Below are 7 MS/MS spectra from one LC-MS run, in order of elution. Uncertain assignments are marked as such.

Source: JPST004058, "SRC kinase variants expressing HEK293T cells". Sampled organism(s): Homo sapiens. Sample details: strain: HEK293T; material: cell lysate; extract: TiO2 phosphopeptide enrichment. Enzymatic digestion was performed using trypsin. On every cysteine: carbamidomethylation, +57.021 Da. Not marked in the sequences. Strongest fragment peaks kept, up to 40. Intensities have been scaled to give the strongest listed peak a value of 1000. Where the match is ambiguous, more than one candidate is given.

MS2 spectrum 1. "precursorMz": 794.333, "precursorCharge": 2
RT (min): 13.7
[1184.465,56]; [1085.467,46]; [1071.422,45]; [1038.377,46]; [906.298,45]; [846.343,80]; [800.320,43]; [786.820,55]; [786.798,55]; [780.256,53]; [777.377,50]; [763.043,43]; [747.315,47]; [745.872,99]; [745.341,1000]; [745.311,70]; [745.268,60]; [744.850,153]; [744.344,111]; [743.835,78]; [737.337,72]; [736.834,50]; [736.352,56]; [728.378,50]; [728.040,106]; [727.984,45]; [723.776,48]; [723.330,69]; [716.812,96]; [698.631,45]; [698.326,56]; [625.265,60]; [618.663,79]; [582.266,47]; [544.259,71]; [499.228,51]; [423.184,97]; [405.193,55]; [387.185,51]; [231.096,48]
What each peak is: 405.193: y3 +EEK, 387.185: y3-H2O, 744.344: y6-NH3, 499.228: b5-H3PO4, 1038.377: b9-NH3, 1085.467: b10-H3PO4, 745.341: precursor-H3PO4(2+)
Top candidate: RGDTS(+79.97)TEDIQEEK
P(correct): 0.30
Other possibilities: RGDTST(+79.97)EDIQEEK (prob. 0.20); RGDT(+79.97)STEDIQEEK (prob. 0.10); another sequence or form (prob. 0.40)

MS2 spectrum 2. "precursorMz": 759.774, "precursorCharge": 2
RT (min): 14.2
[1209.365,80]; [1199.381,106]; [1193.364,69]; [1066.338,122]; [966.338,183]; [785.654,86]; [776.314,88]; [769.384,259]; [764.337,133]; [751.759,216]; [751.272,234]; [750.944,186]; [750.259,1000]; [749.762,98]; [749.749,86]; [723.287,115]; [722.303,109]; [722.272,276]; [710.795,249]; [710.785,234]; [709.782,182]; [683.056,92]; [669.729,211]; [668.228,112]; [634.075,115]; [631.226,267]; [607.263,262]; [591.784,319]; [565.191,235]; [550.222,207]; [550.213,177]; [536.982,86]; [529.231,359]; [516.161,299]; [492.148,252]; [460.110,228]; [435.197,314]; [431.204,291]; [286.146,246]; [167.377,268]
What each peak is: 668.228: y4, 1199.381: y9, 435.197: b3 +YRD, 550.222: b4 +D, 722.272: b6 +GD, 966.338: b8 +ED, 1209.365: b9 +Y(+79.97), 1066.338: y8-H2O, 669.729: y10-NH3(2+), 710.785: precursor-H3PO4(2+)
Top candidate: YRDDGDEDY(+79.97)YK
P(correct): 0.95
Residues the ladder does not order: Y1-R2, G5-D6, Y10-K11

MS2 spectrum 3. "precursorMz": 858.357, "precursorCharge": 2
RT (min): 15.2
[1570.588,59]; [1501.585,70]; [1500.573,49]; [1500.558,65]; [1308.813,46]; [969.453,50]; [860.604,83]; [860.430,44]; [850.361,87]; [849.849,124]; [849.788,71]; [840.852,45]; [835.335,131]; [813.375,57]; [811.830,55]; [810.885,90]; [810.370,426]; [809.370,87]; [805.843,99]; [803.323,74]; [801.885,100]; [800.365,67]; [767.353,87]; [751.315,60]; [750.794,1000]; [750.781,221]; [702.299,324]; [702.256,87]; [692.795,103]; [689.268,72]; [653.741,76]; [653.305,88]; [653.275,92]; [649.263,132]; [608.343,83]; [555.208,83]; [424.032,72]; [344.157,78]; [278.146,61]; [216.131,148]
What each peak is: 649.263: y5, 653.741: y10(2+), 702.256: y11(2+) +P, 1500.573: y12 +P, 750.794: y12(2+), 216.131: b2 +SK, 608.343: b6, 805.843: y13-H2O(2+), 809.370: precursor-H3PO4(2+), 849.849: precursor-NH3(2+), 1501.585: y12 iso1
Top candidate: SKPPPTY(+79.97)ESEEEDK
P(correct): 0.55
Other possibilities: SKPPPTYES(+79.97)EEEDK (prob. 0.30)

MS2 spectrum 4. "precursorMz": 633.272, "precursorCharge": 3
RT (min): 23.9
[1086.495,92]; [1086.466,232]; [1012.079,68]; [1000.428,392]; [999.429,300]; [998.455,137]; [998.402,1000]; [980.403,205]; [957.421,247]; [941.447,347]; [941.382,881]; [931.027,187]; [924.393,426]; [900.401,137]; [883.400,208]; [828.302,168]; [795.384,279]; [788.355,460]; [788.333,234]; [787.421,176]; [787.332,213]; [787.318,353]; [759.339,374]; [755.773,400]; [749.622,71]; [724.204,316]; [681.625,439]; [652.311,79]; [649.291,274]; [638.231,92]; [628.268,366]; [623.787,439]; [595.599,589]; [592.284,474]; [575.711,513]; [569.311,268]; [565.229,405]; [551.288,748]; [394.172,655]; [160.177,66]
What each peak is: 569.311: y4, 941.382: y6 +EY(+79.97), 998.402: y7 +G, 787.318: b6, 900.401: b7 +L, 957.421: b8 +G, 1086.466: b9 +E
Top candidate: DQREEELGEY(+79.97)YMKK
P(correct): 0.80
Other possibilities: DQREEELGEYY(+79.97)MKK (prob. 0.10)

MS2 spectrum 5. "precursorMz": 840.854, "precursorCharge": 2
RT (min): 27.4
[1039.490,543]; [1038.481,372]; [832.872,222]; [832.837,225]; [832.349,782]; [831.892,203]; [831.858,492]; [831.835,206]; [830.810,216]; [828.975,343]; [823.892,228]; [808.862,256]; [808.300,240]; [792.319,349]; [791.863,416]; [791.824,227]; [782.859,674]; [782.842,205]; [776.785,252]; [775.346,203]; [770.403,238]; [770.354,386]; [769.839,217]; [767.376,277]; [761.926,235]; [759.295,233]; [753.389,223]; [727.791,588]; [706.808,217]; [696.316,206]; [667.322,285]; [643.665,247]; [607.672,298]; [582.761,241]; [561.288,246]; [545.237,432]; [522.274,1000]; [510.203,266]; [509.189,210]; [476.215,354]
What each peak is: 522.274: y4, 767.376: y7 +TGS, 1038.481: y10 +PSS, 476.215: b4, 545.237: b5-H3PO4, 791.863: precursor-H3PO4(2+), 831.858: precursor-H2O(2+), 832.349: precursor-NH3(2+)
Top candidate: VQM(+15.99)TS(+79.97)PSSTGSPMFK
P(correct): 0.75
Other possibilities: VQM(+15.99)T(+79.97)SPSSTGSPMFK (prob. 0.15)

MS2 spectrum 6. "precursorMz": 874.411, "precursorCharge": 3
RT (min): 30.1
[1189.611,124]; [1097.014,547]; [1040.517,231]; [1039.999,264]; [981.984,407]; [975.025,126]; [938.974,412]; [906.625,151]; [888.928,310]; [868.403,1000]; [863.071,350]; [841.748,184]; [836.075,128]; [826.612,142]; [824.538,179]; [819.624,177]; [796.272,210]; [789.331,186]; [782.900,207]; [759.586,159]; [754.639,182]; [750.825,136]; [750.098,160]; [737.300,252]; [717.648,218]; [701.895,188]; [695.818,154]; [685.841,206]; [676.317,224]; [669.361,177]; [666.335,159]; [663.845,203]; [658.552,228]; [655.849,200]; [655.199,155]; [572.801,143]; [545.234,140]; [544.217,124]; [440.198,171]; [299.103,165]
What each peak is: 666.335: y5, 888.928: y17(2+), 981.984: y19(2+) +SV, 1097.014: y21(2+) +DD, 544.217: b5, 750.825: b15(2+), 841.748: precursor-H3PO4(3+), 868.403: precursor-H2O(3+)
Top candidate: EDALDDSVSSSSVHASPLASS(+79.97)PVRK
P(correct): 0.70
Other possibilities: EDALDDSVSSSSVHASPLAS(+79.97)SPVRK (prob. 0.10); EDALDDSVSSSSVHAS(+79.97)PLASSPVRK (prob. 0.05); another sequence or form (prob. 0.15)

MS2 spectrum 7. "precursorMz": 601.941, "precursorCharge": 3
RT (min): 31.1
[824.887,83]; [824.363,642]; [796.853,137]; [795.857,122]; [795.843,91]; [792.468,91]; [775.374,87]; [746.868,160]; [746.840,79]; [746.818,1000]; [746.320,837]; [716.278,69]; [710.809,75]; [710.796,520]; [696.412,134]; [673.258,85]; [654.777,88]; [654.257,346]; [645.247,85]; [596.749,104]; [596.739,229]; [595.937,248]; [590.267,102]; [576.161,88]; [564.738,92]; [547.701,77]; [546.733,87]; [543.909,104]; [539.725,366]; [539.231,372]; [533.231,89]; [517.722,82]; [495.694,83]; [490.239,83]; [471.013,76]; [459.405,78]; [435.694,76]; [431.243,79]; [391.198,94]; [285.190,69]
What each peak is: 539.231: y7(2+), 596.739: y8(2+) +D, 654.257: y9(2+) +D, 710.796: y10(2+) +L, 746.320: y11(2+) +A, 795.857: y12(2+) +V, 824.363: y13(2+) +G, 645.247: y9-H2O(2+), 595.937: precursor-H2O(3+), 746.818: y11(2+) iso1
Top candidate: GVGVALDDPY(+79.97)ENYRR
P(correct): 0.50
Other possibilities: GVGVALDDPYENY(+79.97)RR (prob. 0.50)